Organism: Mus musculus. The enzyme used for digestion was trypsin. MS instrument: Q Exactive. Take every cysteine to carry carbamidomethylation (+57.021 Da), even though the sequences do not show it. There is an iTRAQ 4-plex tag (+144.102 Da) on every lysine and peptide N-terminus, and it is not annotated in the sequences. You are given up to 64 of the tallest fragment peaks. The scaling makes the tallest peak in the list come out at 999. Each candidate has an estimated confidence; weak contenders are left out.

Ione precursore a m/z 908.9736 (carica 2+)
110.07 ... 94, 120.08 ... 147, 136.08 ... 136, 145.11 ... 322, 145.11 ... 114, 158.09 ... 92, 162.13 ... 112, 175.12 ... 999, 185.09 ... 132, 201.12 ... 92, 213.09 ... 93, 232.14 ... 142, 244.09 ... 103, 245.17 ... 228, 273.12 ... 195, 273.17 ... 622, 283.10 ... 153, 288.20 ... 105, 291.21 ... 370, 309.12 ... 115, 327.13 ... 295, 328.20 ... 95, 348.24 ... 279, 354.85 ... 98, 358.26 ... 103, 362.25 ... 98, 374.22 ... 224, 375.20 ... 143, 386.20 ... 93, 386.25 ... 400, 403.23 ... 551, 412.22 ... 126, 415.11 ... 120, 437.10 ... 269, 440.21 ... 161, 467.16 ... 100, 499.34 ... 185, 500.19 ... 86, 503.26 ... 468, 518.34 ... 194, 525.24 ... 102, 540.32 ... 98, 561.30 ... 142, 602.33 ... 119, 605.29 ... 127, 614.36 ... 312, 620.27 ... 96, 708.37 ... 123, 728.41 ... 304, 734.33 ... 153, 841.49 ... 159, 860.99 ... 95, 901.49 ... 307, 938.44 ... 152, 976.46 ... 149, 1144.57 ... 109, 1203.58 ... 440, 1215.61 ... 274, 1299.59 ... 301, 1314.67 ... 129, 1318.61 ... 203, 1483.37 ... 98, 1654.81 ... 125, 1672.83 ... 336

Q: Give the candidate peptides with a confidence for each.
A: QLIDNILEESDIDR
Probability correct: 99%
Could also be: n/a

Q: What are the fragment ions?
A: {"145.11": "intact tag", "158.09": "y1-NH3+", "175.12": "y1+", "245.17": "a1+", "273.12": "y2-NH3+", "273.17": "b1+", "358.26": "a2+", "386.20": "y3-NH3+", "386.25": "b2+", "403.23": "y3+", "499.34": "b3+", "605.29": "y5+", "614.36": "b4+", "728.41": "b5+", "734.33": "y6+", "841.49": "b6+", "976.46": "y8+", "1203.58": "y10+", "1318.61": "y11+"}